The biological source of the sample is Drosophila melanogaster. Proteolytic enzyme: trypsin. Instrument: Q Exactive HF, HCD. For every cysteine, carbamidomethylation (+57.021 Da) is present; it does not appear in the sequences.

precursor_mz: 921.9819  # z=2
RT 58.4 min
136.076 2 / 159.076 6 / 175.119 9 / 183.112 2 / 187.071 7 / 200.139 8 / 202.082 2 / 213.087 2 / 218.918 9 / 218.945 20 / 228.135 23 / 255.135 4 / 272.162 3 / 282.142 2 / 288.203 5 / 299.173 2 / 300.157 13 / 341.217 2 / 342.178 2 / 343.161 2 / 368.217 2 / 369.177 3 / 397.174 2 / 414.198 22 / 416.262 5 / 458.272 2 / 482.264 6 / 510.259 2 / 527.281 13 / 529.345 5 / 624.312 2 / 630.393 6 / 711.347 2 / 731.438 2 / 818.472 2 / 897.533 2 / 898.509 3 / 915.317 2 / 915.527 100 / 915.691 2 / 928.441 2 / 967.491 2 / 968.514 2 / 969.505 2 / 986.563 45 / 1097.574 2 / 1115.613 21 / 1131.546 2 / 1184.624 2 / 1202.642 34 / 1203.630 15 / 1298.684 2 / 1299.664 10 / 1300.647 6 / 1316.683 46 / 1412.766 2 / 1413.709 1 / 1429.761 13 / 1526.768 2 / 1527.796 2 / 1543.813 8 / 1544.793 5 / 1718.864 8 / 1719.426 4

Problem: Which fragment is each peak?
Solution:
y1	175.119
y2	288.203
y3	416.262
y4	529.345
y5	630.393
y6	731.438
y7	818.472
y8	915.527
y8++	458.272
y9	986.563
y10	1115.613
y11	1202.642
y12	1316.683
y13	1429.761
y14	1543.813
b2	187.071
b3	300.157
b4	414.198
b5	527.281
b9	928.441
y8-NH3	898.509
y11-H2O	1184.624
y12-H2O	1298.684
y12-NH3	1299.664
y14-NH3	1526.768
b3-H2O	282.142
b4-NH3	397.174
b5-NH3	510.259
a2	159.076
a3	272.162
internal IN-CO	200.139
internal NS	202.082
internal IN	228.135
internal AIN	299.173
internal INL	341.217
internal NLN	342.178

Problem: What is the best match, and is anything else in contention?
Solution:
  DAINLNSEAPSTTLQIR | 0.99